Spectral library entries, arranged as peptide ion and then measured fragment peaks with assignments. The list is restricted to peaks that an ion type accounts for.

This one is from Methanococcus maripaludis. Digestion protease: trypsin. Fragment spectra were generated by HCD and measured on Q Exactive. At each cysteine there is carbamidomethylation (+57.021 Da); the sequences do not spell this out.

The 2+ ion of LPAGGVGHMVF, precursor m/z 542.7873
86.097 (1.000) L/I immonium
104.054 (0.614) M immonium
110.072 (0.386) H immonium
120.081 (0.189) F immonium
141.102 (0.376) internal PA-CO
166.087 (0.202) y1
169.098 (0.324) internal PA
183.150 (0.483) a2
195.088 (0.067) internal GH
203.122 (0.131) internal MV-CO
211.144 (0.418) b2
226.118 (0.076) internal PAG
231.117 (0.115) internal MV
265.156 (0.161) y2
269.107 (0.074) internal HM
282.181 (0.071) b3
283.141 (0.075) internal PAGG
326.129 (0.125) internal GHM
345.191 (0.812) b8^2
382.209 (0.072) internal PAGGV
410.711 (0.331) b9^2
425.197 (0.120) internal VGHM
451.240 (0.072) b10-H2O^2
486.243 (0.315) y10^2
533.255 (0.074) y4
534.309 (0.119) b7-H2O
552.315 (0.069) b7
590.278 (0.066) y5
661.380 (0.097) a8
689.376 (0.499) b8
803.388 (0.222) y8
820.413 (0.071) b9
874.425 (0.246) y9
971.478 (0.074) y10
Reliability: 99%

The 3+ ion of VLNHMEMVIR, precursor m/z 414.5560
86.097 (0.887) L/I immonium
104.054 (0.163) M immonium
110.072 (0.690) H immonium
112.087 (0.041) R-NH3 immonium
158.093 (0.084) y1-NH3
175.119 (0.556) y1
185.165 (0.557) a2
213.160 (0.097) b2
224.115 (0.089) internal NH-CO
228.135 (0.054) internal LN
252.110 (0.440) internal NH
261.091 (0.053) internal ME
269.107 (0.110) internal HM
271.177 (0.122) y2-NH3
288.204 (0.443) y2
365.194 (0.214) internal LNH
383.150 (0.079) internal NHM
387.272 (0.250) y3
392.132 (0.040) internal MEM
436.268 (0.060) a4
449.227 (0.039) y7-H2O^2
458.232 (0.775) y7^2
464.262 (0.045) b4
506.740 (0.244) y8-NH3^2
512.193 (0.043) internal NHME
515.253 (0.262) y8^2
518.313 (0.421) y4
563.283 (0.272) y9-NH3^2
571.796 (0.154) y9^2
629.345 (0.072) y5-H2O
647.356 (0.711) y5
724.346 (0.057) b6
778.396 (1.000) y6
915.456 (0.203) y7
Reliability: 99%

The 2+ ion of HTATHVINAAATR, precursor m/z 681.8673
110.072 (0.463) H immonium
175.120 (0.208) y1
239.115 (0.367) b2
393.190 (0.140) b4-H2O
603.322 (0.145) y6
613.336 (0.167) y12^2
672.861 (1.000) precursor-H2O^2
716.405 (0.408) y7
815.475 (0.266) y8
952.537 (0.252) y9
1053.582 (0.243) y10
1124.617 (0.426) y11
1225.663 (0.131) y12
Reliability: 99%